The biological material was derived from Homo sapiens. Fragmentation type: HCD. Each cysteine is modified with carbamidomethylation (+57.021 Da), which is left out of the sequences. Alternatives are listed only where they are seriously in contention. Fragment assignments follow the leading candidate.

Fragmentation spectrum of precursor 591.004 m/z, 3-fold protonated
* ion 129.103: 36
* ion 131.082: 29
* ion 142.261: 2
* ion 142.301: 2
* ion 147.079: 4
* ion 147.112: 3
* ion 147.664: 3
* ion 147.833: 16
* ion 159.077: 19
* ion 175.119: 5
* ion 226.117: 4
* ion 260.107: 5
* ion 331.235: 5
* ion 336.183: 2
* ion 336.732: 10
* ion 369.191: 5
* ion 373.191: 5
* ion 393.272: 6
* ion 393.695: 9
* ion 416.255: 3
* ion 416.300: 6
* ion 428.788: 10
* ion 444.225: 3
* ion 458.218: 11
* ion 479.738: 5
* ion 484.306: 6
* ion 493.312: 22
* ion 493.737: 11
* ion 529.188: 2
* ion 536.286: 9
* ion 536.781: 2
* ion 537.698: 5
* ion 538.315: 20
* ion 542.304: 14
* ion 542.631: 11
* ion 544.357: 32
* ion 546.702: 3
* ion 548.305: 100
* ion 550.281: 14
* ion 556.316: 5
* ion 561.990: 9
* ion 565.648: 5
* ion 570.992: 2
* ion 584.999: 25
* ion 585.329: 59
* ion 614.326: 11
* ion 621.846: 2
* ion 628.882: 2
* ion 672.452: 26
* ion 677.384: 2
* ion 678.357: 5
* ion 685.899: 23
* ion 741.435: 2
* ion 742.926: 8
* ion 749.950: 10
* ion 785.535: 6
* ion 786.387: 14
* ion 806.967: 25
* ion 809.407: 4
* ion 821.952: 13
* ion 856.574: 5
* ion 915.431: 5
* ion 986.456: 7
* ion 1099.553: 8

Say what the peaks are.
147.112 is y(1); 416.300 is y(3); 544.357 is y(4); 672.452 is y(5); 336.732 is y(5)^2; 785.535 is y(6); 393.272 is y(6)^2; 856.574 is y(7); 428.788 is y(7)^2; 493.312 is y(8)^2; 628.882 is y(10)^2; 685.899 is y(11)^2; 749.950 is y(12)^2; 806.967 is y(13)^2; 538.315 is y(13)^3; 561.990 is y(14)^3; 159.077 is b(2); 336.183 is b(6)^2; 786.387 is b(7); 393.695 is b(7)^2; 915.431 is b(8); 458.218 is b(8)^2; 986.456 is b(9); 493.737 is b(9)^2; 1099.553 is b(10); 550.281 is b(10)^2; 614.326 is b(11)^2; 678.357 is b(12)^2; 129.103 is y(1)-H2O; 484.306 is y(8)-H2O^2; 677.384 is y(11)-NH3^2; 741.435 is y(12)-NH3^2; 131.082 is a(2); 584.999 is precursor-H2O^3; 585.329 is precursor-NH3^3

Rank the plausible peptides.
SANKNRDEAIKQLRK 99%